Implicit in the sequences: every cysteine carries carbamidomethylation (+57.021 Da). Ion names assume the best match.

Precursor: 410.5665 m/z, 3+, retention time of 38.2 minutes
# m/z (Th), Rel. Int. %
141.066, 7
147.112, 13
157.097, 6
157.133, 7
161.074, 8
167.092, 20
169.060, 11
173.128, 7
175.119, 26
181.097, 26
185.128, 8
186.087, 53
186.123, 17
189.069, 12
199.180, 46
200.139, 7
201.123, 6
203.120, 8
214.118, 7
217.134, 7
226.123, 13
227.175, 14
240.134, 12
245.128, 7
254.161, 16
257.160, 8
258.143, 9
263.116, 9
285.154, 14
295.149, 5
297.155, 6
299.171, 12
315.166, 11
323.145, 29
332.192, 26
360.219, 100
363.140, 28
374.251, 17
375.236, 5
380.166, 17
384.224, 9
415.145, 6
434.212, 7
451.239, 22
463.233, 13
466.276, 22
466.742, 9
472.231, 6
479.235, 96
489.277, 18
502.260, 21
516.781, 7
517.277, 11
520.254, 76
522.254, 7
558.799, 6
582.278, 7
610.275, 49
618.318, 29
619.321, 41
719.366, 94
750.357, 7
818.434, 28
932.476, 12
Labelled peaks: y1 +R 175.119, y3 +AK 374.251, y4 +D 489.277, y5 +E 618.318, y6 +T 719.366, y7 +V 818.434, y8 +N 932.476, y8++ 466.742, y9++ +A 502.260, y10++ +L 558.799, b2 +IL 227.175, a2 199.180, int(ANV) 285.154, int(NVT-H2O) 297.155, int(LAN) 299.171, int(NVT) 315.166
Likeliest peptide: ILANVTEDAKR, 99%
Mods: none
Precursor error: +0.1 ppm
Intensity explained: 29%
Bond coverage: 9 of 10
Source protein: E3 ubiquitin-protein ligase RNF213 (RNF213, Q63HN8)
Order not fixed by the main ion series: A9-K10

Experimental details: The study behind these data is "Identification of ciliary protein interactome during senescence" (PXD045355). The sample originates from Homo sapiens. Conditions of this sample: strain: RPTEC/TERT1; material: renal proximal tubular epithelial cells; genotype: APEX2 only; extract: streptavidin enrichment of biotinylated proteins. Digestion enzyme: trypsin. Run on Q Exactive.